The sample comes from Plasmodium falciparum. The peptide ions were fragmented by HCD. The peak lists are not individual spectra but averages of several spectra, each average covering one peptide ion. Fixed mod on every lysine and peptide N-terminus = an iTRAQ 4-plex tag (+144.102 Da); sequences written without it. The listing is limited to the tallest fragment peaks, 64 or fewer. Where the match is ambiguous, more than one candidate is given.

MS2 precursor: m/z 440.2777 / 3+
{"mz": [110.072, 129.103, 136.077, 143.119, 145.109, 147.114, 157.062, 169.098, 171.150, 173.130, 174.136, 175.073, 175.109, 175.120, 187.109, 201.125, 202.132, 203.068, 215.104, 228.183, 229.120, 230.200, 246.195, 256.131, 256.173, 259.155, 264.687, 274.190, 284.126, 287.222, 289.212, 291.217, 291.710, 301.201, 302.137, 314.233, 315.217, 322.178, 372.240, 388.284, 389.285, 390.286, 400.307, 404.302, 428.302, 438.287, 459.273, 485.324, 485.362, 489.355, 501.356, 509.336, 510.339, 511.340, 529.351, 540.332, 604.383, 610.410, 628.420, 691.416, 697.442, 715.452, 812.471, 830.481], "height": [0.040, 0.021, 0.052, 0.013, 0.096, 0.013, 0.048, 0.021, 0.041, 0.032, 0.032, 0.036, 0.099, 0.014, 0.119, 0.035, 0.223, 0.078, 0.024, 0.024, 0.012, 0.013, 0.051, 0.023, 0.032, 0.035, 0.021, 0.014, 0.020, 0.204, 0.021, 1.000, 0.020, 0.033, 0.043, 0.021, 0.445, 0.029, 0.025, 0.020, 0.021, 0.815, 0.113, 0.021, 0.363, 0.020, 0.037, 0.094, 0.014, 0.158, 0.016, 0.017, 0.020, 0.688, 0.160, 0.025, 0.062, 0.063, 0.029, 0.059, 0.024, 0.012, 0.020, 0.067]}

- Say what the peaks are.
  291.217 [y1 +K]; 390.286 [y2 +V]; 489.355 [y3 +V]; 604.383 [y4 +D]; 691.416 [y5 +S]; 202.132 [b1 +G]; 315.217 [b2 +I]; 428.302 [b3 +L]; 529.351 [b4 +T]; 628.420 [b5 +V]; 715.452 [b6 +S]; 830.481 [b7 +D]; 274.190 [y1-NH3]; 511.340 [b4-H2O]; 610.410 [b5-H2O]; 697.442 [b6-H2O]; 812.471 [b7-H2O]; 174.136 [a1]; 287.222 [a2]; 400.307 [a3]; 501.356 [a4]; 169.098 [int. VS-H2O]; 173.130 [int. TV-CO]; 175.073 [int. SD-CO]; 187.109 [int. VS]; 201.125 [int. TV]; 203.068 [int. SD]; 215.104 [int. DV]; 284.126 [int. VSD-H2O]; 302.137 [int. VSD]; 145.109 [whole tag]

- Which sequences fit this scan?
  GILTVSDVVK [0.99]

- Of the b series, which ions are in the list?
  b1, b2, b3, b4, b5, b6 and b7.

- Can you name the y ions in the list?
  y1, y2, y3, y4 and y5.

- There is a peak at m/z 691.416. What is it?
  m/z 691.416 is labelled y5, which refers to the last 5 residues (SDVVK), charge 1+.